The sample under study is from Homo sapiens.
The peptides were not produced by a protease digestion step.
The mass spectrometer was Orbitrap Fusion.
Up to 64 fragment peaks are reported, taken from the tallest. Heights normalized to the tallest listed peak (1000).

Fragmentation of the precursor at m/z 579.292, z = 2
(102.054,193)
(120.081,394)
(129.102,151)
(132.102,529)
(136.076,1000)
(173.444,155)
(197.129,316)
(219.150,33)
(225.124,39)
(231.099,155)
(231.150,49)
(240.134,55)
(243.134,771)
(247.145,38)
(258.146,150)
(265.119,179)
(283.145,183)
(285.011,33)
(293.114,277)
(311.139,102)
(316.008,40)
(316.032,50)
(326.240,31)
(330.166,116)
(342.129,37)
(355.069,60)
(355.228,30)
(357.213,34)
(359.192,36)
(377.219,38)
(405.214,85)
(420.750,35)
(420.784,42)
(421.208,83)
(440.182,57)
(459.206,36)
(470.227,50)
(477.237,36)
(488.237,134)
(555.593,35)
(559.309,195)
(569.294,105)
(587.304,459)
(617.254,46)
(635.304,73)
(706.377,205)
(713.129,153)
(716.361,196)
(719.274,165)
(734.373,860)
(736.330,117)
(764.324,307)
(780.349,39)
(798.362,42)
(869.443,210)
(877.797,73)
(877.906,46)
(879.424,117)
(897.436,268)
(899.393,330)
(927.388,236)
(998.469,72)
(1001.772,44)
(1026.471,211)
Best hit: KETEVFYEL (confidence 0.99)
Modified residues: none | Elemental formula: C54H80N10O18 | Calculated monoisotopic mass: 1156.5652 Da | Bond coverage: 7 of 8 | Species: Homo sapiens | Neutral mass: 1156.569 Da | Order not shown by the fragments: K1-E2
Explained peaks:
(102.054,193) imm(E)
(120.081,394) imm(F)
(129.102,151) unassigned
(132.102,529) y1
(136.076,1000) imm(Y)
(173.444,155) unassigned
(197.129,316) unassigned
(219.150,33) internal VF-CO
(225.124,39) unassigned
(231.099,155) internal ET
(231.150,49) unassigned
(240.134,55) b2-H2O
(243.134,771) y2-H2O
(247.145,38) internal VF
(258.146,150) b2
(265.119,179) internal YE-CO
(283.145,183) internal FY-CO
(285.011,33) unassigned
(293.114,277) internal YE
(311.139,102) internal FY
(316.008,40) unassigned
(316.032,50) unassigned
(326.240,31) unassigned
(330.166,116) internal TEV
(342.129,37) unassigned
(355.069,60) unassigned
(355.228,30) unassigned
(357.213,34) unassigned
(359.192,36) b3
(377.219,38) unassigned
(405.214,85) unassigned
(420.750,35) unassigned
(420.784,42) unassigned
(421.208,83) unassigned
(440.182,57) internal FYE
(459.206,36) internal ETEV
(470.227,50) b4-H2O
(477.237,36) internal TEVF
(488.237,134) b4
(555.593,35) unassigned
(559.309,195) a5
(569.294,105) b5-H2O
(587.304,459) b5
(617.254,46) unassigned
(635.304,73) unassigned
(706.377,205) a6
(713.129,153) unassigned
(716.361,196) b6-H2O
(719.274,165) unassigned
(734.373,860) b6
(736.330,117) unassigned
(764.324,307) unassigned
(780.349,39) unassigned
(798.362,42) unassigned
(869.443,210) a7
(877.797,73) unassigned
(877.906,46) unassigned
(879.424,117) b7-H2O
(897.436,268) b7
(899.393,330) unassigned
(927.388,236) unassigned
(998.469,72) unassigned
(1001.772,44) unassigned
(1026.471,211) b8